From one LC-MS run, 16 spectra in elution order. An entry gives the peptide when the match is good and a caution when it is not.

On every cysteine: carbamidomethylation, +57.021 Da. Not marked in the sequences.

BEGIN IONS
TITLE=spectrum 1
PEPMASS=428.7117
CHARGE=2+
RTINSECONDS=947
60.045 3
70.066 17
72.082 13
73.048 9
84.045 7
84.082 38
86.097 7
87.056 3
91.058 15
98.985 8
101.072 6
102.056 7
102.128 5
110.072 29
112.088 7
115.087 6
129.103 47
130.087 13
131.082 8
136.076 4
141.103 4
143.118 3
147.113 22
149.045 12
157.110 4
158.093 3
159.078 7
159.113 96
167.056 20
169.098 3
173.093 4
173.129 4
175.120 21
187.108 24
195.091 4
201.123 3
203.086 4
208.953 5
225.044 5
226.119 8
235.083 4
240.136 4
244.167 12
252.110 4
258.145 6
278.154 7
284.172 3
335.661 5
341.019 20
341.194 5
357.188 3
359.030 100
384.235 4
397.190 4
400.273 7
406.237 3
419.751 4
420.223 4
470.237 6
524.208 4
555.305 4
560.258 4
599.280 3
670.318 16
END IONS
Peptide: SINHEEK [65%] / something unlisted [35%]
Peak annotations: {"y1-H2O": 129.103, "imm(K-NH3)": 84.082, "imm(H)": 110.072, "y1": 147.113, "y1-NH3": 130.087, "imm(E-H2O)": 84.045, "imm(E)": 102.056, "imm(L/I)": 86.097, "y2-H2O": 258.145, "a2": 173.129, "imm(N)": 87.056, "b2": 201.123, "a1": 60.045}

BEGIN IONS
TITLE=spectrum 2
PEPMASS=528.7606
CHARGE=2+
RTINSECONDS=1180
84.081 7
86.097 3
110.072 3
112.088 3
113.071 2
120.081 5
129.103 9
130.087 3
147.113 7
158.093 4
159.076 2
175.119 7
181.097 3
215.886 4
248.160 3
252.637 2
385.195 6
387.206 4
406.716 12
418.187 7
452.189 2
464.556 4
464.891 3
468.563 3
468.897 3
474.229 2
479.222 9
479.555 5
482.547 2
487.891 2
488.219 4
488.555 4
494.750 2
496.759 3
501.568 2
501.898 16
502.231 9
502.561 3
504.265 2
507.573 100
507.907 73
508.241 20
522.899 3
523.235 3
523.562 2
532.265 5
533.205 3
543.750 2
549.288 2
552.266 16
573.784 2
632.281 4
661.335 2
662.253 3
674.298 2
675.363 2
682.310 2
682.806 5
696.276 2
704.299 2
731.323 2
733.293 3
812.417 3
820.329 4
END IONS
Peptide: M[Oxidation]PHAQDITK [90%]
Matched intensity: 14% | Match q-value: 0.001
Peak annotations: {"y7++": 406.716, "y1-H2O": 129.103, "y1": 147.113, "imm(K-NH3)": 84.081, "b6-CH4SO": 632.281, "b2-CH4SO": 181.097, "y2": 248.160, "precursor-CH4SO++": 496.759, "imm(H)": 110.072, "y1-NH3": 130.087, "y7": 812.417, "imm(L/I)": 86.097, "y6": 675.363, "b6": 696.276}

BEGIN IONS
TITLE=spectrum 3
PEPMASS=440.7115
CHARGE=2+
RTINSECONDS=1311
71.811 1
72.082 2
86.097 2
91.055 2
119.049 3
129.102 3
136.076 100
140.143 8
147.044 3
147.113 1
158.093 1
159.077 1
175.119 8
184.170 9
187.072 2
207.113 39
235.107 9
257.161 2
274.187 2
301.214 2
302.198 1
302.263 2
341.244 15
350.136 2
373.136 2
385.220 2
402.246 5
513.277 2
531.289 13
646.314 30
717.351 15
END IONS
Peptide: YADEQVR [99%]
Matched intensity: 82% | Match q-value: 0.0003
Peak annotations: {"imm(Y)": 136.076, "a2": 207.113, "y5": 646.314, "y6": 717.351, "y4": 531.289, "b2": 235.107, "y1": 175.119, "y3": 402.246, "b3": 350.136, "y4-H2O": 513.277, "int. DEQ": 373.136, "y2": 274.187, "y3-NH3": 385.220, "imm(V)": 72.082, "y2-NH3": 257.161, "int. AD": 187.072, "y1-NH3": 158.093, "int. AD-CO": 159.077}

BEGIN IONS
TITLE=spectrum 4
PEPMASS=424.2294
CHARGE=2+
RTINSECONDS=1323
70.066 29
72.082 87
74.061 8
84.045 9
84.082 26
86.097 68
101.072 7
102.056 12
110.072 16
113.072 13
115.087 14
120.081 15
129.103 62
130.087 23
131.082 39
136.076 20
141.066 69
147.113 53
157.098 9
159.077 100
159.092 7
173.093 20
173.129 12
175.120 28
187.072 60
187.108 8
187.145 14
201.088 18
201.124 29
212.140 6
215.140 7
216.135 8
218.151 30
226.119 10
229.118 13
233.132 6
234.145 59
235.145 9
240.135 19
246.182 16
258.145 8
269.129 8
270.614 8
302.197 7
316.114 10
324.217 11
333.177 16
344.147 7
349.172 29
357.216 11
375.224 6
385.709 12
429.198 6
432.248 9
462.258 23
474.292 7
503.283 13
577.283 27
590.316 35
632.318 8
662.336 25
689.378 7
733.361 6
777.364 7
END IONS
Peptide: GTVSAVDAK [99%]
Matched intensity: 47% | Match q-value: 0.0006
Peak annotations: {"b2": 159.077, "imm(V)": 72.082, "b2-H2O": 141.066, "y1-H2O": 129.103, "y1": 147.113, "a2": 131.082, "y6": 590.316, "y2": 218.151, "y2-NH3": 201.124, "imm(K-NH3)": 84.082, "y1-NH3": 130.087, "b3-H2O": 240.135, "y3": 333.177, "y5": 503.283, "int. VSAV": 357.216, "y4": 432.248, "b3": 258.145, "imm(T)": 74.061, "y7": 689.378}

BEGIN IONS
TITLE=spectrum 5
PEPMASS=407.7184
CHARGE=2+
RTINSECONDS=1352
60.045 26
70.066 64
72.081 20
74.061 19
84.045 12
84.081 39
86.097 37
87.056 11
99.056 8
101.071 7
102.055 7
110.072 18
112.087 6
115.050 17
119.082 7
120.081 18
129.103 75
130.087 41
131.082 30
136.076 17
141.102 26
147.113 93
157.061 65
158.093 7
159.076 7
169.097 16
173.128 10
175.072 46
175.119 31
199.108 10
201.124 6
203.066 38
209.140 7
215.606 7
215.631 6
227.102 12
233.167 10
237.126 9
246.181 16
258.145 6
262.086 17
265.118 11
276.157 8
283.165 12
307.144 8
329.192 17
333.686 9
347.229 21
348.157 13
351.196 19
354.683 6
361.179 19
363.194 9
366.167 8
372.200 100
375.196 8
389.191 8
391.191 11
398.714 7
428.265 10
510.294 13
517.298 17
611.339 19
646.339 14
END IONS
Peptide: APELQEK [98%]
Matched intensity: 45% | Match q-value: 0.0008
Peak annotations: {"y6++": 372.200, "y1": 147.113, "y1-H2O": 129.103, "imm(P)": 70.066, "y1-NH3": 130.087, "imm(K-NH3)": 84.081, "imm(L/I)": 86.097, "a2": 141.102, "y4": 517.298, "b2": 169.097, "y5": 646.339, "imm(E-H2O)": 84.045, "y6-H2O++": 363.194, "y2": 276.157, "imm(E)": 102.055, "imm(Q)": 101.071, "precursor-H2O++": 398.714, "y2-H2O": 258.145}

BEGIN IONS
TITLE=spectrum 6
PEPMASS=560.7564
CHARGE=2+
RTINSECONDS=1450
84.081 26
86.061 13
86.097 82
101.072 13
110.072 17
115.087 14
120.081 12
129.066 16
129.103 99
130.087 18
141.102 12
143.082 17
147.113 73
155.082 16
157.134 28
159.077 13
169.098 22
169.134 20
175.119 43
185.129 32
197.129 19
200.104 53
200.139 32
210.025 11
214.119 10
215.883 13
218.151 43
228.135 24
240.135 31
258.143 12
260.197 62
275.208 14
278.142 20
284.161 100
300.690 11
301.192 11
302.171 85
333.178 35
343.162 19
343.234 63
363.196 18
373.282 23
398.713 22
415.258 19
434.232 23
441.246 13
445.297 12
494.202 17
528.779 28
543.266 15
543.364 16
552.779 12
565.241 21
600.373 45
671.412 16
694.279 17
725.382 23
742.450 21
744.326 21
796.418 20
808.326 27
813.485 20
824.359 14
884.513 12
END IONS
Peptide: GAALNEAGM[Oxidation]DR [99%]
Matched intensity: 18% | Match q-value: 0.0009
Peak annotations: {"imm(L/I)": 86.097, "b3": 200.104, "y1": 175.119, "y7": 808.326, "y7-CH4SO": 744.326, "y5": 565.241, "y4": 494.202, "y6": 694.279, "b2": 129.066, "a2": 101.072}

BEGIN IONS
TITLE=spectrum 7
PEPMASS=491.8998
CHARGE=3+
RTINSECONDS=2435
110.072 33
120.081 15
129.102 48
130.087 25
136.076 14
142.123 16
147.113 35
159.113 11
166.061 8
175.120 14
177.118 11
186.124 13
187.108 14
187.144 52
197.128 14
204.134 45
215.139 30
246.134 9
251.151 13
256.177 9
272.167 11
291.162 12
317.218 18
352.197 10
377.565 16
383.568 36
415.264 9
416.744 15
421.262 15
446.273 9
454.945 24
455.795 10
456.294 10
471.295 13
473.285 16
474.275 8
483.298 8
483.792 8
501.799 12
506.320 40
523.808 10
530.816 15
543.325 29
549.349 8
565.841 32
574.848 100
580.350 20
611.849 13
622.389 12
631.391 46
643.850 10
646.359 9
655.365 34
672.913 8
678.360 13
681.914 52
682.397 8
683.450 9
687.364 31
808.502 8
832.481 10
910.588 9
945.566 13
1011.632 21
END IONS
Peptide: M[Oxidation]YYSHTGFPGGIK [85%] / M[Oxidation]YYSHTGFPGIGK [5%]
The order of two neighbouring residues is in doubt.
Matched intensity: 17% | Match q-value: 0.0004
Peak annotations (top candidate): {"y1-H2O": 129.102, "y1": 147.113, "imm(H)": 110.072, "y1-NH3": 130.087, "y3": 317.218, "imm(F)": 120.081, "imm(Y)": 136.076, "y5": 471.295, "y3++": 159.113}

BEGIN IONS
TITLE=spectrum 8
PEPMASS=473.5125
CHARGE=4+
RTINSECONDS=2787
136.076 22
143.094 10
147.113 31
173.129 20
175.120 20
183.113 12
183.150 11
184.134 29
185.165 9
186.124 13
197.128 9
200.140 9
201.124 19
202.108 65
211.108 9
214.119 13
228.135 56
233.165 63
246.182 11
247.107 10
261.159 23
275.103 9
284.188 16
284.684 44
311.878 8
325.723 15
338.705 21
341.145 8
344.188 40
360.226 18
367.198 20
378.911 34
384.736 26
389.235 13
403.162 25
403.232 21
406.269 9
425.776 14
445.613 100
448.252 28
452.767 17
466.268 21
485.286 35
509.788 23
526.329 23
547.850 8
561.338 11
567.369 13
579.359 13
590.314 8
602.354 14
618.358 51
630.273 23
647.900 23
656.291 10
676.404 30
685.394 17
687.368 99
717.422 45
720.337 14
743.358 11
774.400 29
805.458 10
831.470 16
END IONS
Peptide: IKHPSEIVNVGDEINVK [90%]
Matched intensity: 12% | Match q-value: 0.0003
Peak annotations: {"y1": 147.113, "y7": 774.400, "b9++": 509.788, "b7++": 403.232, "y3": 360.226, "b8++": 452.767, "y5": 602.354, "y2": 246.182, "b7": 805.458}
Looks chimeric with: AKEEGDLPLVGYK (3+, m/z 473.59): b2 200.140, y3 367.198, y4 466.268, b6 630.273, y6 676.404, b7 743.358

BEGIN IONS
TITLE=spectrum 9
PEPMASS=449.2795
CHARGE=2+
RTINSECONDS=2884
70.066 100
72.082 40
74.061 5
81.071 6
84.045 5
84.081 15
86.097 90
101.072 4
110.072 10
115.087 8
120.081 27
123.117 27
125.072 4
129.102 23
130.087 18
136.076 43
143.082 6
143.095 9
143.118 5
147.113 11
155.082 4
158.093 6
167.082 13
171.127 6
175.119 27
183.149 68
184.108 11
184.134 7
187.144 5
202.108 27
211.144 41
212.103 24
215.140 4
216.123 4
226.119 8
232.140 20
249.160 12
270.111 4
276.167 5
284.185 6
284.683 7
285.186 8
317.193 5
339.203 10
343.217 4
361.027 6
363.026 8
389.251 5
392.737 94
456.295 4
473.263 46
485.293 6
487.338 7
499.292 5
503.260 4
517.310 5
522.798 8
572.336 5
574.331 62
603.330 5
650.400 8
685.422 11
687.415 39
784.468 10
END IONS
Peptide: LPLGQLTR [99%]
Matched intensity: 51% | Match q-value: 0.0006
Peak annotations: {"imm(P)": 70.066, "y7++": 392.737, "imm(L/I)": 86.097, "a2": 183.149, "y5": 574.331, "b2": 211.144, "y6": 687.415, "y1": 175.119, "y7": 784.468, "y1-NH3": 158.093, "y3": 389.251, "imm(Q-NH3)": 84.045, "imm(T)": 74.061, "y2": 276.167, "int. LT-CO": 187.144, "y4": 517.310, "imm(Q)": 101.072, "int. LT": 215.140}

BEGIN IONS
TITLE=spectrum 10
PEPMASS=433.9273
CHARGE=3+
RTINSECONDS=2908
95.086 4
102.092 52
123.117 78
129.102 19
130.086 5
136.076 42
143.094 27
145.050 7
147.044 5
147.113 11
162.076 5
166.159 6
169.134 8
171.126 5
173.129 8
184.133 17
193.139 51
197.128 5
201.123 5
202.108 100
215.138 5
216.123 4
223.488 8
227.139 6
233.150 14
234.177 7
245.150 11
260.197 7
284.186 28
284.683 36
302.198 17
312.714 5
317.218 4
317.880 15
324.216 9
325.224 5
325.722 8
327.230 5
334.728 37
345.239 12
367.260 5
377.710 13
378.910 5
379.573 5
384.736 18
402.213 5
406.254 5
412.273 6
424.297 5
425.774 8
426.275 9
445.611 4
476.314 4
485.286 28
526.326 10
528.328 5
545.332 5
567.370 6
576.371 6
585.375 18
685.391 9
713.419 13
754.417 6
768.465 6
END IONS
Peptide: YPVKVPAGVEIK [90%]
Matched intensity: 12% | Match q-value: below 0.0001
Peak annotations: {"imm(Y)": 136.076, "y1-H2O": 129.102, "y7": 713.419, "y1": 147.113, "y2": 260.197, "y11+++": 379.573, "y1-NH3": 130.086, "y5": 545.332}

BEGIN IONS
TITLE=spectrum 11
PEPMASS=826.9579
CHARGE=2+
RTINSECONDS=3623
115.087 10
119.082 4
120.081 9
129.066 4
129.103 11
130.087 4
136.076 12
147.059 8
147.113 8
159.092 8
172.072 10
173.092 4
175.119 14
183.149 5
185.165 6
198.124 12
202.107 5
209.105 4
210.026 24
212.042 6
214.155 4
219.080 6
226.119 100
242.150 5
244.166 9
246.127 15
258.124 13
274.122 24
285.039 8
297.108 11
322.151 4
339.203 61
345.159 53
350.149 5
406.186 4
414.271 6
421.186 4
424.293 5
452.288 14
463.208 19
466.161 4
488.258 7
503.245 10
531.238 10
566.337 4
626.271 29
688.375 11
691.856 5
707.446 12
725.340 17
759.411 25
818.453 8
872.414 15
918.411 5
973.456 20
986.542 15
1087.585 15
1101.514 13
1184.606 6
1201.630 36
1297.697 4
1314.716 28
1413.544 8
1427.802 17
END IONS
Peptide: PQIINTNIASLNAQR [99%]
Matched intensity: 45% | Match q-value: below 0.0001
Peak annotations: {"b2": 226.119, "b3": 339.203, "y11": 1201.630, "y12": 1314.716, "y7": 759.411, "y13": 1427.802, "y10": 1087.585, "y9": 986.542, "b4": 452.288, "y1": 175.119, "a2": 198.124, "y6": 688.375, "precursor-NH3++": 818.453, "y4": 488.258, "y11-NH3": 1184.606, "int. QI": 242.150, "a4": 424.293, "y12-NH3": 1297.697, "int. QI-CO": 214.155}

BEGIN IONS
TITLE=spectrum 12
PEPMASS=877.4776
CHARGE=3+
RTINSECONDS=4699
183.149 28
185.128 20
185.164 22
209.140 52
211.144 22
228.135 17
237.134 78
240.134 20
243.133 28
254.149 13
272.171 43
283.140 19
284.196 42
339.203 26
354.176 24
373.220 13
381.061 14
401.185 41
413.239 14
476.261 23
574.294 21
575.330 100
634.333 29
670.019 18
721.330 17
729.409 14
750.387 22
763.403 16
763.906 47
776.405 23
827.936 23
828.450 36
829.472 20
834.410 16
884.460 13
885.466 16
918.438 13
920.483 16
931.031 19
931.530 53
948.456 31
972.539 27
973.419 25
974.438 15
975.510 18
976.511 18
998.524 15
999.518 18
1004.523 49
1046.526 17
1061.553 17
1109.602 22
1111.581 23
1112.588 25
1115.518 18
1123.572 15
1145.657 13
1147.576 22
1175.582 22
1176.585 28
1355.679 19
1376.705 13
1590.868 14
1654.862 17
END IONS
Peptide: AVLEPLPANAPAILITQHM[Oxidation]PGGFTR [90%]
Matched intensity: 16% | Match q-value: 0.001
Peak annotations: {"y19++": 1004.523, "b3": 284.196, "y6": 634.333, "y15++": 827.936, "y21++": 1109.602, "y12-H2O": 1355.679, "y15": 1654.862, "y17++": 920.483, "y15-CH4SO": 1590.868, "b4": 413.239, "y8": 918.438}

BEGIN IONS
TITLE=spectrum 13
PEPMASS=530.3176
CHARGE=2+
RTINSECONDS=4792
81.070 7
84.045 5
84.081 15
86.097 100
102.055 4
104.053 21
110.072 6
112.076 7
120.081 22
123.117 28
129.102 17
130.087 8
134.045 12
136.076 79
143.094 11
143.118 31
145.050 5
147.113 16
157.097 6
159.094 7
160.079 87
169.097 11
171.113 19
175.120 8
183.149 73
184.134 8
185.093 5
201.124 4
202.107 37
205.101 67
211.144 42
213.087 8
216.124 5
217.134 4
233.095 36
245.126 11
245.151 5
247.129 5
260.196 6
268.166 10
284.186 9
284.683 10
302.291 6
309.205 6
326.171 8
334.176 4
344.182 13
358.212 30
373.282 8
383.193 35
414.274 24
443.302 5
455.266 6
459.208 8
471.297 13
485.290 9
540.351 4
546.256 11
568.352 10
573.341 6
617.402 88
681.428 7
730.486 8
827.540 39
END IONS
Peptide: MTPLPFLLK [99%]
Matched intensity: 44% | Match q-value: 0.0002
Peak annotations: {"imm(L/I)": 86.097, "y5": 617.402, "a2": 205.101, "y7": 827.540, "b2": 233.095, "int. LPF": 358.212, "y7++": 414.274, "imm(F)": 120.081, "imm(M)": 104.053, "y1-H2O": 129.102, "y1": 147.113, "imm(K-NH3)": 84.081, "int. LPFL": 471.297, "int. PLPFL": 568.352, "y3": 373.282, "y1-NH3": 130.087, "y6": 730.486, "y5++": 309.205, "y2": 260.196, "int. PLPF": 455.266}

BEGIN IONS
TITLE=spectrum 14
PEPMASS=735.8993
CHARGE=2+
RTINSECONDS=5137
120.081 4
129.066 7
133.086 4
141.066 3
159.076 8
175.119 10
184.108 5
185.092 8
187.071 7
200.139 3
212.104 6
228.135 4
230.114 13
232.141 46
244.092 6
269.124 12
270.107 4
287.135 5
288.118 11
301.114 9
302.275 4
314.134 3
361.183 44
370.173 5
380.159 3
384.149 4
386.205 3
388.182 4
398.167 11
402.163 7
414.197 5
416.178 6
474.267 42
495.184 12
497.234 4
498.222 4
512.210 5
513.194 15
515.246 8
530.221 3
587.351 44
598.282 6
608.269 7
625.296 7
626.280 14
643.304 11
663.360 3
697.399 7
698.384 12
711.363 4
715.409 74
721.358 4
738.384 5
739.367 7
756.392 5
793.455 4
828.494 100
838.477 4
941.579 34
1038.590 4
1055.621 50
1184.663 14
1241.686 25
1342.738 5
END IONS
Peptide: GATGENLLQLLEGR [99%]
Matched intensity: 88% | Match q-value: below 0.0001
Peak annotations: {"y7": 828.494, "y6": 715.409, "y9": 1055.621, "y2": 232.141, "y5": 587.351, "y3": 361.183, "y4": 474.267, "y8": 941.579, "y11": 1241.686, "b6-NH3": 513.194, "y10": 1184.663, "b7-NH3": 626.280, "b3": 230.114, "y6-NH3": 698.384, "b4-H2O": 269.124, "b5-H2O": 398.167, "int. TGE": 288.118, "b7": 643.304, "y1": 175.119, "int. GEN": 301.114, "int. TG": 159.076, "int. TGEN": 402.163, "b7-H2O": 625.296, "b2": 129.066, "int. GE": 187.071, "y6-H2O": 697.399, "b8-NH3": 739.367, "b5": 416.178, "b3-H2O": 212.104, "int. EN": 244.092, "b8": 756.392, "b4": 287.135, "b8-H2O": 738.384, "b6-H2O": 512.210, "int. GENL": 414.197, "y12": 1342.738, "int. NL": 228.135, "y9-NH3": 1038.590, "a5": 388.182, "int. TGE-H2O": 270.107, "b6": 530.221, "y12-NH3++": 663.360, "int. NL-CO": 200.139, "int. TG-H2O": 141.066}

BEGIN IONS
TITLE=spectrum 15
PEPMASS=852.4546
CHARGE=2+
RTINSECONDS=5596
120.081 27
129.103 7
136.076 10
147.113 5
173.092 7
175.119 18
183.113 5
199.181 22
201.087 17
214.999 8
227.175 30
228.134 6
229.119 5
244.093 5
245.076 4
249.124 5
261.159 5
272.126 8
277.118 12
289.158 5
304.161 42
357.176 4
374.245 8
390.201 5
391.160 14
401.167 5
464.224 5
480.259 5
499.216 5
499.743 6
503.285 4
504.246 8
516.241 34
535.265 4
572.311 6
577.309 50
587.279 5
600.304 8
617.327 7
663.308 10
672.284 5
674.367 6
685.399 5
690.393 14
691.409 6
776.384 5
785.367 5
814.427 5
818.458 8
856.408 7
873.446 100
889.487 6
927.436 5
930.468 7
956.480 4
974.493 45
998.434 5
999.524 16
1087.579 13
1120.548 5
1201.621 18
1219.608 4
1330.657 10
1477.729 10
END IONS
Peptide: ILFENLTPLFPDER [99%]
Matched intensity: 65% | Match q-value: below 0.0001
Peak annotations: {"y7": 873.446, "y8": 974.493, "y2": 304.161, "y4": 516.241, "b2": 227.175, "imm(F)": 120.081, "a2": 199.181, "y10": 1201.621, "y1": 175.119, "int. FEN": 391.160, "y9": 1087.579, "int. FE": 277.118, "y11": 1330.657, "y5": 663.308, "y12": 1477.729, "b5-NH3": 600.304, "int. LFEN": 504.246, "b3": 374.245, "b5": 617.327, "int. NL": 228.134, "int. LF": 261.159, "int. LFE": 390.201, "int. FE-CO": 249.124, "int. EN": 244.093, "b7-NH3": 814.427, "y4-NH3": 499.216, "int. DE": 245.076, "y8-H2O": 956.480, "int. ENL": 357.176, "b4": 503.285}
Looks chimeric with: AEAEAEALAAAAAASEVEEEEDDDEAQLPFSAR (4+, m/z 852.13): b2 201.087, b3 272.126, b4 401.167, y4 480.259, y5 577.309, b7 672.284, y6 690.393, b8 785.367, b9 856.408, y8 889.487, b10 927.436

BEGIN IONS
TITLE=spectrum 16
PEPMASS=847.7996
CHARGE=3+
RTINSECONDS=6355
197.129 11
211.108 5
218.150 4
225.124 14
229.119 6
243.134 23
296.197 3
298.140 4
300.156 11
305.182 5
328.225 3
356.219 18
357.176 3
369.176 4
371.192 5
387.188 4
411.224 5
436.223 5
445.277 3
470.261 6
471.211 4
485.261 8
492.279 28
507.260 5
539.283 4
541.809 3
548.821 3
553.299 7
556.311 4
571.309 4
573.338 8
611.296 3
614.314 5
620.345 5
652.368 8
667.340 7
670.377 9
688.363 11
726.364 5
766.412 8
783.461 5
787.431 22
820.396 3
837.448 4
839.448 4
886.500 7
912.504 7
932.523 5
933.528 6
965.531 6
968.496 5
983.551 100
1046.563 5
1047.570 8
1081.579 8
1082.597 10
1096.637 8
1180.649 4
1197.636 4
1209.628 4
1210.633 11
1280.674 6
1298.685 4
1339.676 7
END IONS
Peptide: LGAEVTVLEALDKFLPAADEQIAK [90%]
Matched intensity: 14% | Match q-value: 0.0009
Peak annotations: {"int. AEV": 300.156, "b7": 670.377, "b7-H2O": 652.368, "b9": 912.504, "b6-H2O": 553.299, "b5": 470.261, "b10-H2O": 965.531, "b8": 783.461, "b4": 371.192, "b6": 571.309, "y2": 218.150, "int. GAEV": 357.176}

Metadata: Proteolysis: trypsin. Fragmentation was carried out by HCD, with Q Exactive HF-X as the instrument.